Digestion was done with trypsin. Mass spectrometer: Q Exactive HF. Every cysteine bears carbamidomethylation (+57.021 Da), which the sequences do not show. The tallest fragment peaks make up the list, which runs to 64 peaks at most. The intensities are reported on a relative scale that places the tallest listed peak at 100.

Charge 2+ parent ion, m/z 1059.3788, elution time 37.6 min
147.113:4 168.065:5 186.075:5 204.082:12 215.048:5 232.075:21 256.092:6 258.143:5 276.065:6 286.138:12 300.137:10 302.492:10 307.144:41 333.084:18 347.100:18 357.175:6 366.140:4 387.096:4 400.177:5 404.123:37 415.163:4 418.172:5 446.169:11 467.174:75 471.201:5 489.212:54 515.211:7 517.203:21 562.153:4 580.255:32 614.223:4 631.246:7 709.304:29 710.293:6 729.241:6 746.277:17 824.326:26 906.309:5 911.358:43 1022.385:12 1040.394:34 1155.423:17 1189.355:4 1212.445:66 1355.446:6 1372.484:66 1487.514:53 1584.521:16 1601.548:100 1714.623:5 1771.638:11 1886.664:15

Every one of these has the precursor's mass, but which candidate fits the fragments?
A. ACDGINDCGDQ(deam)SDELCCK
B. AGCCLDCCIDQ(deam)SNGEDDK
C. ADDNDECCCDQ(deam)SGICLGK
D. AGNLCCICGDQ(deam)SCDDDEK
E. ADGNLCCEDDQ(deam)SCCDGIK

A fits best.

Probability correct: 99%
Fragment matches:
mz,ion
147.113,y1
204.082,a2
232.075,b2
276.065,int CD
286.138,int DGI
307.144,y2
333.084,int CDG
347.100,b3
404.123,b4
446.169,int CDGI
467.174,y3
489.212,a5
517.203,b5
580.255,y4
614.223,b6-NH3
631.246,b6
709.304,y5
729.241,b7-NH3
746.277,b7
824.326,y6
906.309,b8
911.358,y7
1022.385,y8-H2O
1040.394,y8
1155.423,y9
1212.445,y10
1355.446,y11-NH3
1372.484,y11
1487.514,y12
1584.521,y13-NH3
1601.548,y13
1714.623,y14
1771.638,y15
1886.664,y16